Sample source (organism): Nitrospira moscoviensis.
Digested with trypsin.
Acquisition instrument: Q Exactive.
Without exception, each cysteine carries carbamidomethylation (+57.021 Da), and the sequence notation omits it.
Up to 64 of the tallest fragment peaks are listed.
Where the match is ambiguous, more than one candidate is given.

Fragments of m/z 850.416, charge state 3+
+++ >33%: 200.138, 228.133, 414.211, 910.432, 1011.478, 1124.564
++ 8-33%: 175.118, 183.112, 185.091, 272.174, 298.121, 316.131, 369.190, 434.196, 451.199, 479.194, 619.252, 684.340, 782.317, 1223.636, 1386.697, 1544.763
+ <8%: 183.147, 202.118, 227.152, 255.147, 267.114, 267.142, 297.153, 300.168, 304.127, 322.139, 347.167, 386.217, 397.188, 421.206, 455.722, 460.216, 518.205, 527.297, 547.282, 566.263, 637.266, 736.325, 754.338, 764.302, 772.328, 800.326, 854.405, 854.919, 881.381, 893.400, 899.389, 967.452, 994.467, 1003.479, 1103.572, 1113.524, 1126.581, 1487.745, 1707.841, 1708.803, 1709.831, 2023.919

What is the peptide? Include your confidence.
- NIWIPSMYGTYVITPEHLSGDR: firm

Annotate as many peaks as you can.
* 175.118 = y1
* 185.091 = internal PS
* 200.138 = a2
* 228.133 = b2
* 272.174 = internal IW-CO
* 298.121 = internal PSM-H2O
* 300.168 = internal IW
* 304.127 = internal YGT-H2O
* 316.131 = internal PSM
* 322.139 = internal YGT
* 347.167 = y3
* 386.217 = a3
* 397.188 = b3-NH3
* 414.211 = b3
* 421.206 = internal GTYV
* 434.196 = y4
* 455.722 = y8^2
* 479.194 = internal PSMY
* 527.297 = b4
* 547.282 = y5
* 637.266 = internal PSMYGT
* 684.340 = y6
* 893.400 = y8-NH3
* 910.432 = y8
* 994.467 = y9-NH3
* 1011.478 = y9
* 1124.564 = y10
* 1223.636 = y11
* 1386.697 = y12
* 1487.745 = y13
* 1544.763 = y14
* 1707.841 = y15

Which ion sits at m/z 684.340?
The identity of the m/z 684.340 peak is y6: the last 6 residues (HLSGDR), charge 1+.

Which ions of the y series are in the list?
y1, y3, y4, y5, y6, y8, y9, y10, y11, y12, y13, y14 and y15.

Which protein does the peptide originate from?
Uncharacterized protein (NITMOv2_0186, A0A0K2G6M7), residues 90 to 111.